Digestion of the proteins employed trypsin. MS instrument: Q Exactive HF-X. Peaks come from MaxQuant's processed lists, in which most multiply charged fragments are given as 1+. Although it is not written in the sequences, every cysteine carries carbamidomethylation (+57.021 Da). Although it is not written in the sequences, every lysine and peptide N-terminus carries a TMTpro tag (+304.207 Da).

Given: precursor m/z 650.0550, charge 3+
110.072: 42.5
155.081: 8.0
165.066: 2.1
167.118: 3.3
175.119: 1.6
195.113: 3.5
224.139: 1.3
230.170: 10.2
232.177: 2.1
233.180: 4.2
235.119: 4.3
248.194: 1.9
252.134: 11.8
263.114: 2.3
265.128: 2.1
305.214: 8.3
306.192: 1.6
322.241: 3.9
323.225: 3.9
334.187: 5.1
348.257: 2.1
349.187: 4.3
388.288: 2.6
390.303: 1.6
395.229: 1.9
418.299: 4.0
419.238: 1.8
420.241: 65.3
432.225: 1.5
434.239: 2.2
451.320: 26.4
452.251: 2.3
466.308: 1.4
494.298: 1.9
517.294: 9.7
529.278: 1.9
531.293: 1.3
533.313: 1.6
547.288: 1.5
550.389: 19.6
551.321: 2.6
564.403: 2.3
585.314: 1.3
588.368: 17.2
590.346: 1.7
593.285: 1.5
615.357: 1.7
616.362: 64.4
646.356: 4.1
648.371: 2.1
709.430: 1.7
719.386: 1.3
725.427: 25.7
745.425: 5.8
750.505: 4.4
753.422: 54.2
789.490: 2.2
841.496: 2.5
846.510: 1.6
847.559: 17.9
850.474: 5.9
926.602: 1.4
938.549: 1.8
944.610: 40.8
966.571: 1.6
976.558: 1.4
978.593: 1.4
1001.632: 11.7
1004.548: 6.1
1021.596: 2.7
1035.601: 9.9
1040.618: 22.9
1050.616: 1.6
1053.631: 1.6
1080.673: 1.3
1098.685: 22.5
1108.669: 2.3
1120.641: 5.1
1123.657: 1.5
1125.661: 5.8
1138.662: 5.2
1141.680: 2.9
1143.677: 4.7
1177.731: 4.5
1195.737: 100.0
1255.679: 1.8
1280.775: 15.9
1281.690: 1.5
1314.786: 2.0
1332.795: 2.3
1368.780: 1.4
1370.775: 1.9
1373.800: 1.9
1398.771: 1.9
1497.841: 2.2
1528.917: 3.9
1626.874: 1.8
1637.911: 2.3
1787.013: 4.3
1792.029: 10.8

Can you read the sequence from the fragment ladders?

At charge 3+, a precursor m/z of 650.0550 gives a neutral mass of 1947.143 Da.

Reading the y ions from the C-terminus, with water plus a proton (19.018) as the start:
y1 451.320: +432.302 = K(+304.21)
y2 550.389: +99.069 = V
y4 750.505: +200.116 = a gap, perhaps L/I + S, or T + V
y5 847.559: +97.054 = P
y6 944.610: +97.051 = P
y7 1001.632: +57.022 = G
y8 1098.685: +97.053 = P
y9 1195.737: +97.052 = P
y10 1332.795: +137.058 = H
y12 1528.917: +196.122 = a gap, perhaps P + V
From the final y ion to the full peptide (MH+): 419.23 = D with the terminal +304.21

Beginning at a proton (1.007), read the b ions from the N-terminus:
b1 420.241: +419.234 = D with the terminal +304.21
b2 517.294: +97.053 = P
b3 616.362: +99.068 = V
b4 753.422: +137.060 = H
b5 850.474: +97.052 = P
b7 1004.548: +154.074 = a gap, perhaps G + P
b(n) 1398.771: +394.223 = residues left unassigned
b(n) 1497.841: +99.070 = V
MH+ minus water minus the last b ion: 432.30 = K(+304.21)

From these steps alone: DPVHPPGPP{200.116}VK.

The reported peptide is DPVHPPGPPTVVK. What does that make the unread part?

TV weighs 200.116, for the gap of 200.116.
Calculated mass 1947.144 Da; observed 1947.143 Da.

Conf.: 99%
Assigned peaks:
| m/z | ion |
|---|---|
| 451.320 | y1 |
| 550.389 | y2 |
| 750.505 | y4 |
| 847.559 | y5 |
| 944.610 | y6 |
| 1001.632 | y7 |
| 1098.685 | y8 |
| 1195.737 | y9 |
| 1332.795 | y10 |
| 1528.917 | y12 |
| 420.241 | b1 |
| 517.294 | b2 |
| 616.362 | b3 |
| 753.422 | b4 |
| 850.474 | b5 |
| 1004.548 | b7 |
| 1398.771 | b11 |
| 1497.841 | b12 |
| 926.602 | y6-H2O |
| 1080.673 | y8-H2O |
| 1177.731 | y9-H2O |
| 1314.786 | y10-H2O |
| 1281.690 | b10-H2O |
| 588.368 | a3 |
| 725.427 | a4 |
| 976.558 | a7 |
| 1370.775 | a11 |
| 155.081 | int(PG) |
| 167.118 | int(PP-CO) |
| 195.113 | int(PP) |
| 235.119 | int(HP) |
| 252.134 | int(PPG) |
| 334.187 | int(PVH) |
| 349.187 | int(PPGP) |
| 395.229 | int(PPTV) |
| 494.298 | int(PPTVV) |
| 547.288 | int(PPGPPT) |
| 585.314 | int(PVHPPG) |
| 110.072 | immonium H |
| 305.214 | whole tag |